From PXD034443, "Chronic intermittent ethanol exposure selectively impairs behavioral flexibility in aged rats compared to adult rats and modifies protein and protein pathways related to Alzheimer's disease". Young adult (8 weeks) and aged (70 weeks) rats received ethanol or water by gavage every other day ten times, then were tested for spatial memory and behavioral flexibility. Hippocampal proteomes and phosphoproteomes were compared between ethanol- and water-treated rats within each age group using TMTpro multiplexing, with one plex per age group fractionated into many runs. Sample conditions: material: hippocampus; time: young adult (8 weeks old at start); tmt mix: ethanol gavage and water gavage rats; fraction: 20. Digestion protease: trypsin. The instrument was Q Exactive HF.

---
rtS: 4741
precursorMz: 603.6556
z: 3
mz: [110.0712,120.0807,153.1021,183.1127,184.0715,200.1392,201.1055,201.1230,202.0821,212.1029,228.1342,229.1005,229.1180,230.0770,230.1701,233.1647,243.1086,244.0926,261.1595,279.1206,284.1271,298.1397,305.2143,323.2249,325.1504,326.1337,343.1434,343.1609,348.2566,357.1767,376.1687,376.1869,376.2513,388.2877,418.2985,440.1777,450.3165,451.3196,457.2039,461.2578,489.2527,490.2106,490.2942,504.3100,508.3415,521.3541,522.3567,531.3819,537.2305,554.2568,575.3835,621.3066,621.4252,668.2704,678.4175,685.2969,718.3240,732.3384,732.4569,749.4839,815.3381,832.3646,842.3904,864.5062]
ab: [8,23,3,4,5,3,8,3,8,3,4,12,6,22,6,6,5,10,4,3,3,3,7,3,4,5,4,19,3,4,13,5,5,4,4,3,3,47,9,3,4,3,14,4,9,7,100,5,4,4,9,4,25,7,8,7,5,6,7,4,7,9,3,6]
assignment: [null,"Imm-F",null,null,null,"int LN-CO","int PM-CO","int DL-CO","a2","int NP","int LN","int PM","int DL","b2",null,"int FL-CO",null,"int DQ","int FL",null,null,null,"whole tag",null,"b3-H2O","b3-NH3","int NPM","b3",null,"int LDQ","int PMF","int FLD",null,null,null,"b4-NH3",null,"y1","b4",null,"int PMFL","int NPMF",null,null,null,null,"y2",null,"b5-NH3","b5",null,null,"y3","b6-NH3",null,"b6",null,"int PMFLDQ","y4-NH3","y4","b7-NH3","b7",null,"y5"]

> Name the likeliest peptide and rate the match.
NDLNPMFLDQVAK[TMTpro], 0.99

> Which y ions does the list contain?
y1, y2, y3, y4 and y5.

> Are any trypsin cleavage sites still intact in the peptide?
Zero.

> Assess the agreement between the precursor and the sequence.
We calculate m/z 603.6560, so the error is -0.7 ppm.

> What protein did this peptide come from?
Phospholipase A-2-activating protein (Plaa, P54319), residues 437 to 449.